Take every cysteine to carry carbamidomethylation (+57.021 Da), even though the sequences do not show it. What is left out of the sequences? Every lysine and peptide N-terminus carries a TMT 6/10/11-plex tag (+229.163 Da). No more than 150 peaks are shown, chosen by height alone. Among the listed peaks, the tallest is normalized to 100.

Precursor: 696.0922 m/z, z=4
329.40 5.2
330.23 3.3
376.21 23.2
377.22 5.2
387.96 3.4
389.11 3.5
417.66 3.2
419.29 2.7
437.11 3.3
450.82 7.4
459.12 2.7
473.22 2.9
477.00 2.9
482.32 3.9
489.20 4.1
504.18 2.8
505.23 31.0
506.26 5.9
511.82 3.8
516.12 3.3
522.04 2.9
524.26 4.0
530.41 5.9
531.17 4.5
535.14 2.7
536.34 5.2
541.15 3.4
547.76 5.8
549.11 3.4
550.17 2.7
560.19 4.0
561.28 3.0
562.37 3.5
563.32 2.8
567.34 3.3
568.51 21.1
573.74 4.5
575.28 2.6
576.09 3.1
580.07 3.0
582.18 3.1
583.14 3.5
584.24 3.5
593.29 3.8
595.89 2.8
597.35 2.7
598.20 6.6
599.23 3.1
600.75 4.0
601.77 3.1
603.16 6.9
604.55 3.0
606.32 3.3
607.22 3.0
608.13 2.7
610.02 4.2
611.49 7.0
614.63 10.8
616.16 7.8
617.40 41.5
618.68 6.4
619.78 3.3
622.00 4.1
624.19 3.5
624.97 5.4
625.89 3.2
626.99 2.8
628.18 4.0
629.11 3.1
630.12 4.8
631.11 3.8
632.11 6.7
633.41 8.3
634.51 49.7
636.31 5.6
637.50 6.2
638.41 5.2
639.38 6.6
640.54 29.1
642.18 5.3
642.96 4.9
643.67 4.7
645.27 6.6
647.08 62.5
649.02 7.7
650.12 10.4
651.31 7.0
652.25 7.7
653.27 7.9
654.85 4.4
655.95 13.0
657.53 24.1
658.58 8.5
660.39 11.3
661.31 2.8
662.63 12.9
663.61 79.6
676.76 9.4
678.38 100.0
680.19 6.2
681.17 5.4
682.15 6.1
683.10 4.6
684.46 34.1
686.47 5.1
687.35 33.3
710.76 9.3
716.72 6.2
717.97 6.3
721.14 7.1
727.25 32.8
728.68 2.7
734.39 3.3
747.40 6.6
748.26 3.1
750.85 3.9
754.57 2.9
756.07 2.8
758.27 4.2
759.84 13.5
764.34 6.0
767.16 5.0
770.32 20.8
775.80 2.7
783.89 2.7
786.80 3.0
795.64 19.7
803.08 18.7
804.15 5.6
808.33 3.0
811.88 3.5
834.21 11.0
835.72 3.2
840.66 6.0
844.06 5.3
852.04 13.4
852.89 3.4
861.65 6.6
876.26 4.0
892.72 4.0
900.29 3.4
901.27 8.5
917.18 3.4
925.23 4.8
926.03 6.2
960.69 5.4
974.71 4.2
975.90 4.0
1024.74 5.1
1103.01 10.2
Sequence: QMNMS[Phospho]PPPGNAGPVIM[Oxidation]SLEEK
Certainty: very high
Modified residues: phosphorylation on S5 and oxidation on M16 | Formula: C110[13C]8H196N27[15N]2O39PS3 | Calculated monoisotopic mass: 2780.3354 Da | Precursor error: +1.5 ppm | Explained intensity: 15% | Bond coverage: 8 of 20
Peak labels: y1 (376.21); y1 iso1 (377.22); b2 (489.20); y2 (505.23); y2 iso1 (506.26); b10-H3PO4^2+ (633.41); y3 (634.51); b4 (734.39); y4 (747.40); y4 iso1 (748.26); y13^2+ or b14-H3PO4^2+ (795.64); y5 (834.21); b15-H3PO4^2+ (852.04); b5 (901.27)

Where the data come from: Taxon: Mus musculus. Sample conditions: strain: Collaborative Cross strains (mixed in multiplex); material: liver; treatment: fasted 6 hours; extract: Fe-NTA phosphopeptide enrichment; multiplexed samples: male and female mice of 58 Collaborative Cross strains plus pooled reference. Protein digestion was performed with trypsin. Frag. method: CID. Fragment tolerance: 0.5 m/z.